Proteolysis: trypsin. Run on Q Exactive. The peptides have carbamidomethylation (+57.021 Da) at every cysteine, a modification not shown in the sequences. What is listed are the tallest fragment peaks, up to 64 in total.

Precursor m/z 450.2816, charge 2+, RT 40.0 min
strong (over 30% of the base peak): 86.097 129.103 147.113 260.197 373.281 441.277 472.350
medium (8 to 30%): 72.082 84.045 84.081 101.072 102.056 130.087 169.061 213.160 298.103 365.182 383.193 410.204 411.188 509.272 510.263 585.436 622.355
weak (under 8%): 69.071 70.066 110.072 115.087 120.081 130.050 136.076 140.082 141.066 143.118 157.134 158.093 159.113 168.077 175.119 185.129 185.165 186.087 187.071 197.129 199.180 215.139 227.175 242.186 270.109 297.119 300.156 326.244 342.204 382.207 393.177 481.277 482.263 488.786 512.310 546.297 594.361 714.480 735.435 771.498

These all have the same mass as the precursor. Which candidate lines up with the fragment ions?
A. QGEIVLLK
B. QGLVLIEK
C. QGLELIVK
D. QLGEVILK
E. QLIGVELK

Select A (QGEIVLLK). Matched b and y ions stand at 8 for A, 4 for B, 5 for C, 5 for D and 3 for E.

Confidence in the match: 99%
Labelled peaks: Imm-V at 72.082, Imm-E-H2O at 84.045, Imm-K-NH3 at 84.081, Imm-L/I at 86.097, a1 at 101.072, Imm-E at 102.056, y1-H2O at 129.103, y1-NH3 at 130.087, y1 at 147.113, a2 at 158.093, b2-H2O at 168.077, b2-NH3 at 169.061, IV-CO internal at 185.165, b2 at 186.087, GE internal at 187.071, LL-CO internal at 199.180, IV internal at 213.160, LL internal at 227.175, y2-H2O at 242.186, y2 at 260.197, b3-H2O at 297.119, b3-NH3 at 298.103, GEI internal at 300.156, IVL internal at 326.244, EIV internal at 342.204, y3 at 373.281, b4-H2O at 410.204, b4-NH3 at 411.188, parent-H2O++ at 441.277, y4 at 472.350, b5-H2O at 509.272, y5 at 585.436, b6-H2O at 622.355, y6 at 714.480, b7-H2O at 735.435, y7 at 771.498